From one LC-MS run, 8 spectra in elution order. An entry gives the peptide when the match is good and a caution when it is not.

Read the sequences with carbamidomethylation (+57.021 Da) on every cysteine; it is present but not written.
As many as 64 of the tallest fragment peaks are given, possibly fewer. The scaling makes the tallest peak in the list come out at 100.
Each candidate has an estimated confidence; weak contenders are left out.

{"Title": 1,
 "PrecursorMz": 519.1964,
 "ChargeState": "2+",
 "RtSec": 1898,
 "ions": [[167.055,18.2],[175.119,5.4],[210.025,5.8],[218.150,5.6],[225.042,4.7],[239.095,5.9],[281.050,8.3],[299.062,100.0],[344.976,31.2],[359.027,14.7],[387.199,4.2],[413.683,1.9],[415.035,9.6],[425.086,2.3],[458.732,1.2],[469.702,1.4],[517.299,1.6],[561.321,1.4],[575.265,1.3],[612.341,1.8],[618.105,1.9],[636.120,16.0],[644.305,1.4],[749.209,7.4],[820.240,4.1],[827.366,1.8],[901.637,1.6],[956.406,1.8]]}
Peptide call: not identified

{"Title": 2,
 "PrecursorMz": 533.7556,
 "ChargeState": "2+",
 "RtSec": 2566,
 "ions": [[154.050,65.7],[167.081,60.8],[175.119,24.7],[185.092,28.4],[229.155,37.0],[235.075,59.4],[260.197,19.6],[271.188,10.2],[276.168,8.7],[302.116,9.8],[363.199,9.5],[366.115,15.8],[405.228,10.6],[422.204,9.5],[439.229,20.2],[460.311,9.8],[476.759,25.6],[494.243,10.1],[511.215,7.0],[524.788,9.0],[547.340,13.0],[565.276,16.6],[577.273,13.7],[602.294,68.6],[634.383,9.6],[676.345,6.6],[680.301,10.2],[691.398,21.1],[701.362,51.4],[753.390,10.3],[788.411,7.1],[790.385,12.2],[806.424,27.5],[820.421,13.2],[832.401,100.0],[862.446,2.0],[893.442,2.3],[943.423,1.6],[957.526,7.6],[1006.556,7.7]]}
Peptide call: EMDGSSSLIK, probability 0.90
Mass error: -4.3 ppm
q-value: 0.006
Source protein: Complement component C8 alpha chain (c8a, A0A1S3LZ65)
Taxon: Salmo salar
Fragment assignments:
ion	m/z
y2	260.197
y4	460.311
y5	547.340
y6	634.383
y7	691.398
y8-H2O	788.411
y8	806.424
Likely co-fragmented peptide: SM(+15.99)MVYYTR, charge 2, m/z 533.74; its peaks: y1 175.119, b2 235.075, y2 276.168, b3 366.115, y3 439.229, y4 602.294, y5 701.362, y6 832.401

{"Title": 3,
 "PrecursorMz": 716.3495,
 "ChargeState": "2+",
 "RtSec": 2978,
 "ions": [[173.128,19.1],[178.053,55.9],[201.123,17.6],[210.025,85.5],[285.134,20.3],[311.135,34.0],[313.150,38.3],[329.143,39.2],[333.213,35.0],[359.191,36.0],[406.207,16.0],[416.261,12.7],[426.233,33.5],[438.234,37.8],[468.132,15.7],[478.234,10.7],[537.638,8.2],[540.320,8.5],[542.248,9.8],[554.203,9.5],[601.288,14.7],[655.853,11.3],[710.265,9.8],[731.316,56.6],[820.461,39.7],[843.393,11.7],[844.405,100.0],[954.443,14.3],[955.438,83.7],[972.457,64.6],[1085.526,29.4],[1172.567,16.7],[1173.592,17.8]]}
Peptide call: not identified

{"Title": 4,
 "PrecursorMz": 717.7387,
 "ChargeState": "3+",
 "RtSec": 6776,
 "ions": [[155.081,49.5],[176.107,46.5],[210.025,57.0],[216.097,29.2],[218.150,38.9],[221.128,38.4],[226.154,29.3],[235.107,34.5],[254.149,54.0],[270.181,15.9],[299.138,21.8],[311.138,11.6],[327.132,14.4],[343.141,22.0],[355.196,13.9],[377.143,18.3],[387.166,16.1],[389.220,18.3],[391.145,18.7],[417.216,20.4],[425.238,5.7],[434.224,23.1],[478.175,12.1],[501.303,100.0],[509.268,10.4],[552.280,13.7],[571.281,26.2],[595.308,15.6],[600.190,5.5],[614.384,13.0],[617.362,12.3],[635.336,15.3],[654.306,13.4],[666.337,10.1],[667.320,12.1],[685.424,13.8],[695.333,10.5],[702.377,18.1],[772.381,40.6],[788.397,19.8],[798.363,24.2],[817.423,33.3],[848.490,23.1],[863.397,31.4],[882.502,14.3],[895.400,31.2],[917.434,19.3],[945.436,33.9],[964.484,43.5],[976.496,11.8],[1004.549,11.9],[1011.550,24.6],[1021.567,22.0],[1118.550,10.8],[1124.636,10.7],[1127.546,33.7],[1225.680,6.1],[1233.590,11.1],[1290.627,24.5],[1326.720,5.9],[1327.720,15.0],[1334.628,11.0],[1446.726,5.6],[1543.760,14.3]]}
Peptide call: GTGQGVLLVTTLYYAIPKEK, probability 0.90
Mass error: -2.1 ppm
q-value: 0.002
Source protein: Complement C3 isoform X1 (LOC106564830, A0A1S3L7F1)
Taxon: Salmo salar
Fragment assignments:
ion	m/z
b3	216.097
b4-NH3	327.132
y4	501.303
y5	614.384
y6	685.424
y7	848.490
y8	1011.550
y9	1124.636
y10	1225.680
y11	1326.720
Likely co-fragmented peptide: FTCSIPGVYYFVFHSEAK, charge 3, m/z 718.01; its peaks: y2 218.150, y4 434.224, y5 571.281, y7 817.423, y8 964.484, y9 1127.546, y13 1543.760

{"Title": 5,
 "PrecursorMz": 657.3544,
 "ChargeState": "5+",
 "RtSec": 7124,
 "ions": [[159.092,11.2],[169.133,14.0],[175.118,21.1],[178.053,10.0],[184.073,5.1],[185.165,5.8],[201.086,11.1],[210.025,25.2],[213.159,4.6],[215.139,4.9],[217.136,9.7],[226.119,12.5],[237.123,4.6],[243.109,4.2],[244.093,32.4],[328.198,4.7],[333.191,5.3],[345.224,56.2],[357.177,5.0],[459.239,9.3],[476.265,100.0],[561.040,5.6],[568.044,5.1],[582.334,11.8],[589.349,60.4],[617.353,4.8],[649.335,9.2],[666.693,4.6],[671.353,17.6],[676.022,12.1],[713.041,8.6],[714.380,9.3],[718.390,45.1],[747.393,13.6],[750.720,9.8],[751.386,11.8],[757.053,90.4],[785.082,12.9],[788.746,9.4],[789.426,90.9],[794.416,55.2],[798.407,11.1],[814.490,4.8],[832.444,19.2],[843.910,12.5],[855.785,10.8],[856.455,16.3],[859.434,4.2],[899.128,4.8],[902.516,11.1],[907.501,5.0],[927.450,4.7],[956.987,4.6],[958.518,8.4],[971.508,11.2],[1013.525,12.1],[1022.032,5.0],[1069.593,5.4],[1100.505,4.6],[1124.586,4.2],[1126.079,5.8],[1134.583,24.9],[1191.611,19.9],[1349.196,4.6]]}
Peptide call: unassigned

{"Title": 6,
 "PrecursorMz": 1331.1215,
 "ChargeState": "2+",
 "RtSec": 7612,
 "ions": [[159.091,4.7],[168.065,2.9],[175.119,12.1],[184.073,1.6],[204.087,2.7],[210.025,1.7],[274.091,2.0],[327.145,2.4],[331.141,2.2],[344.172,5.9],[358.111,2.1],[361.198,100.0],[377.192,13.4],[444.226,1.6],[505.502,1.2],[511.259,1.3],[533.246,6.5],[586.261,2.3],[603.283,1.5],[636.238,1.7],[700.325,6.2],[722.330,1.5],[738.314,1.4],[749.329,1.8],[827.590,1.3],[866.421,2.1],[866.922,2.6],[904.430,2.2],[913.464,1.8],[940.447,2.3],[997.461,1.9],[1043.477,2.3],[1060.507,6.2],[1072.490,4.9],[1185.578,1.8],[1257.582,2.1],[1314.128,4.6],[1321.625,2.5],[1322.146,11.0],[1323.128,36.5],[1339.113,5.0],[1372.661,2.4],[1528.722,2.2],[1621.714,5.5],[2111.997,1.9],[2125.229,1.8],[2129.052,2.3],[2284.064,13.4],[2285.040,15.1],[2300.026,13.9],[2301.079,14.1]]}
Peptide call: unknown

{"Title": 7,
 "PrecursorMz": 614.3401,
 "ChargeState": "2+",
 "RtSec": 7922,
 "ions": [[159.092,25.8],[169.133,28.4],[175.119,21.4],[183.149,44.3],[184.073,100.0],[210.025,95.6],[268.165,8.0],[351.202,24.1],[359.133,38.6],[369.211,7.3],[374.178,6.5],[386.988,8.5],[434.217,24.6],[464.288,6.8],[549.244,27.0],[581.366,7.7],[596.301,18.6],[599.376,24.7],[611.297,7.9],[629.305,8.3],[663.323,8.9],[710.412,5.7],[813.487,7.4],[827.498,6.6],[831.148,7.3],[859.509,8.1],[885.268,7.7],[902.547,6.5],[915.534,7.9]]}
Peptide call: no reliable match

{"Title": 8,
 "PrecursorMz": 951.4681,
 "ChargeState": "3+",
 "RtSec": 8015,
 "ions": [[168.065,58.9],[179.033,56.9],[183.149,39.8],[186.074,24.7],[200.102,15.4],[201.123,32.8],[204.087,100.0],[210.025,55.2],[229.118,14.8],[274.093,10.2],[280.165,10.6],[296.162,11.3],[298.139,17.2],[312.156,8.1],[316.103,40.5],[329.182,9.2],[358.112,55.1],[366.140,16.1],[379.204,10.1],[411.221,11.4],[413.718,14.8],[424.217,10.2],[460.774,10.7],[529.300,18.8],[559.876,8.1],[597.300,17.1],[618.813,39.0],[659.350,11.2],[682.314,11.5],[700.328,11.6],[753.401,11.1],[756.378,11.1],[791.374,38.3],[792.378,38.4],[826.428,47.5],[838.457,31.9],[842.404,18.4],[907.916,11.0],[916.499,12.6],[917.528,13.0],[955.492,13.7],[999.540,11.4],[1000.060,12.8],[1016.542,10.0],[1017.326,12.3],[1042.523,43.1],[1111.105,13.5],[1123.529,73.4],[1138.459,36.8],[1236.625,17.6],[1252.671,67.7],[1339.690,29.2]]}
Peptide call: none found

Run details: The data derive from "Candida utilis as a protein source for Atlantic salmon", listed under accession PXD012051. The analysed material came from Salmo salar. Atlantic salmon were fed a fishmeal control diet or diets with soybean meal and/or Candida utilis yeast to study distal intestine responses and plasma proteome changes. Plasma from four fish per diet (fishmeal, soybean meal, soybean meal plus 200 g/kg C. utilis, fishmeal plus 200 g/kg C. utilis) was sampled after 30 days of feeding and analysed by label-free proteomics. Digestion was done with trypsin. The instrument in this experiment was Q Exactive.